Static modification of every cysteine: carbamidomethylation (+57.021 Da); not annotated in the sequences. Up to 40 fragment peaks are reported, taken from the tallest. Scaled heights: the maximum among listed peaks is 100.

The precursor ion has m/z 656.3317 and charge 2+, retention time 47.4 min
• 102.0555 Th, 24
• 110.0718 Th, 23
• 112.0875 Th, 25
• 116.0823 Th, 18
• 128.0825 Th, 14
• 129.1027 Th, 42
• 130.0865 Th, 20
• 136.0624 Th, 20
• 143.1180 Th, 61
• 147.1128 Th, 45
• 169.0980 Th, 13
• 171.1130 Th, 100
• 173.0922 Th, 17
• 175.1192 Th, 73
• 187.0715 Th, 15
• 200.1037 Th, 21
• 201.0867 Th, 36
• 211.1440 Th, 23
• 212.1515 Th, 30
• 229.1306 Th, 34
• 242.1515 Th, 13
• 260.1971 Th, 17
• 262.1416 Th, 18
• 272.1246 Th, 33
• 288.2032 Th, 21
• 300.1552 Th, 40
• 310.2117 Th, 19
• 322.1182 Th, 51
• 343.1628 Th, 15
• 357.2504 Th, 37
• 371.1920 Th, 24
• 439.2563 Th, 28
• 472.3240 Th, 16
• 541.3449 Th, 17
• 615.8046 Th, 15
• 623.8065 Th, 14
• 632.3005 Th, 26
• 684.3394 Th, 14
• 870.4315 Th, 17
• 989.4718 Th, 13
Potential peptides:
- VAEAAGLGDH[+15.9949]IDK (0.45)
- none of these (0.55)
Interpreted peaks: 147.1128 y1, 262.1416 y2, 870.4315 y8, 171.1130 b2, 300.1552 b3, 371.1920 b4, 129.1027 y1-H2O, 130.0865 y1-NH3, 143.1180 a2, 200.1037 internal AAG, 242.1515 internal AGL, 272.1246 internal AEA, 343.1628 internal AEAA, 102.0555 immonium E, 110.0718 immonium H

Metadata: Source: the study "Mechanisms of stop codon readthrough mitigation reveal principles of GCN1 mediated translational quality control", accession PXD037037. The study's record names Caenorhabditis elegans and Homo sapiens. Protease for the digest: trypsin. The mass spectrometer used was Q Exactive HF, with HCD as the fragmentation method.